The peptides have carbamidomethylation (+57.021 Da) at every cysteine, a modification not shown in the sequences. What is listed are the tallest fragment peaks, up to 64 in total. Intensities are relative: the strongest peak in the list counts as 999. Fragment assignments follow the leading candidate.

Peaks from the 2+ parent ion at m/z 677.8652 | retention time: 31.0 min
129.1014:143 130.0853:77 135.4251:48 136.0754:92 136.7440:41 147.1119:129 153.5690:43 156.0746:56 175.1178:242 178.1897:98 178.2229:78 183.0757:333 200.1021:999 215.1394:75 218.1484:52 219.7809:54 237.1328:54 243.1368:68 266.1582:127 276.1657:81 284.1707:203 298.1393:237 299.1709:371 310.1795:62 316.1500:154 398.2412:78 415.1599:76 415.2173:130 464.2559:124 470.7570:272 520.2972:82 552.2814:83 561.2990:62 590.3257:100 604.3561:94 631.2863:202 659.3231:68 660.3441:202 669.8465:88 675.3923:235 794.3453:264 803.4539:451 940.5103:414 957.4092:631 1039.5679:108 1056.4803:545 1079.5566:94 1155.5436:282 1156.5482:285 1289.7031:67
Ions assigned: y1+ +R (175.1178), y5+ (604.3561), y6+ +A (675.3923), y7+ +Q (803.4539), y8+ +H (940.5103), y8++ (470.7570), y9+ +V (1039.5679), y9++ (520.2972), b3+ +DSI (316.1500), b4+ +V (415.2173), b5+ +H (552.2814), b3-H2O+ (298.1393)
Putative peptide: DSIVHQAGMLKR
Posterior probability: 0.99
Not ruled out: none close
Molecular formula: C57H99N19O17S
Calculated monoisotopic mass: 1353.7187 Da
Bonds covered: 6 of 11
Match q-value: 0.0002
Protein match: Actin-related protein 2/3 complex subunit 2 (ARPC2, O15144)
Residues: 107-118
Organism: Homo sapiens
Order not fixed by the main ion series: D1-I3, G8-K11
Likely interfering peptide: AQVVYYSEMHK [z=2] - y1+ (147.1119), b2+ (200.1021), y2+ (284.1707), b3+ (299.1709), b4+ (398.2412), b5+ (561.2990), y5+ (631.2863), y6+ (794.3453), y7+ (957.4092), y8+ (1056.4803), y9+ (1155.5436)

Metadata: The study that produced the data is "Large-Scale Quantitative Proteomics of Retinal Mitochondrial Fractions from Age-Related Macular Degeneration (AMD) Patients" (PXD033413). The sample material stems from Homo sapiens. The sample: material: retinal pigment epithelium, organelle-enriched fraction; clinical group: early AMD (Minnesota Grading System stage 2). Digestion of the proteins employed trypsin. The experiment used Orbitrap Fusion Lumos as its mass spectrometer.